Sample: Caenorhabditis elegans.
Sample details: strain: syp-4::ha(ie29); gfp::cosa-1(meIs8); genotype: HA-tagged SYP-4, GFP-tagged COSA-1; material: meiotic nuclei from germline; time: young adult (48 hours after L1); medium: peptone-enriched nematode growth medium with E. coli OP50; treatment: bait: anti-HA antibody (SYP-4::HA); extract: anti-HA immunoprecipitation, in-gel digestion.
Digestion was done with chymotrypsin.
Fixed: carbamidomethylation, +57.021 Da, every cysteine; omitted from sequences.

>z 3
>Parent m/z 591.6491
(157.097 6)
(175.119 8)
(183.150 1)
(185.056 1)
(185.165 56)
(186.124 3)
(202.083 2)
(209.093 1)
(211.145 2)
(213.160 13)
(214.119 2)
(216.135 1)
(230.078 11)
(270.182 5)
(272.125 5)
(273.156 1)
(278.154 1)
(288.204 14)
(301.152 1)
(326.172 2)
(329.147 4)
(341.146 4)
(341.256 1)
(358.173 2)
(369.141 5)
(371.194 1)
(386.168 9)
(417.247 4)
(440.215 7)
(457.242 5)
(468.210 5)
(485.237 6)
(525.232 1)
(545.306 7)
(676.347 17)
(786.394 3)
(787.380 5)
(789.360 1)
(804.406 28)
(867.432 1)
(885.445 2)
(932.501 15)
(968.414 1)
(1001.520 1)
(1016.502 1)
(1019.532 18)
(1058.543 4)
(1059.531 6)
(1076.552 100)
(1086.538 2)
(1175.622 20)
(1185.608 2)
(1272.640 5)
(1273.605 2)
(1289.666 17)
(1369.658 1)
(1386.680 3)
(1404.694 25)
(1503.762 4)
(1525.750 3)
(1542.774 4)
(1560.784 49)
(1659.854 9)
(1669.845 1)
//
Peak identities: y1 +R = 175.12; y2 +I = 288.20; y3 +E = 417.25; y4 +Q = 545.31; y4^2+ = 273.16; y5 +M = 676.35; y6 +Q = 804.41; y7 +K = 932.50; y8 +S = 1019.53; y9 +G = 1076.55; y10 +V = 1175.62; y11 +N = 1289.67; y12 +D = 1404.69; y13 +V = 1503.76; y14 +G = 1560.78; y15 +V = 1659.85; b2 +LV = 213.16; b3 +G = 270.18; y6-18 = 786.39; y6-17 = 787.38; y8-18 = 1001.52; y9-18 = 1058.54; y9-17 = 1059.53; y11-17 = 1272.64; y12-18 = 1386.68; y14-18 = 1542.77; a2 = 185.17; int VG = 157.10; int NV-28 = 186.12; int DN-28 = 202.08; int NV = 214.12; int SK = 216.14; int DN = 230.08; int GVD = 272.13; int VDN = 329.15; int NVGS = 358.17; int QEI = 371.19; int GVDN = 386.17
Proposed peptide: LVGVDNVGSKQMQEIR
Conf.: near certain
Chemical formula: C74H129N23O25S | Calculated mass: 1771.9251 Da | Error: +0.2 ppm | Explained intensity: 89% | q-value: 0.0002 | Source protein: Large ribosomal subunit protein uL10 (rplp-0, Q93572) | Position in protein: 29-44 | Taxon: Caenorhabditis elegans | Cleavage: one end was not made by the enzyme | Stretches of unproven order: none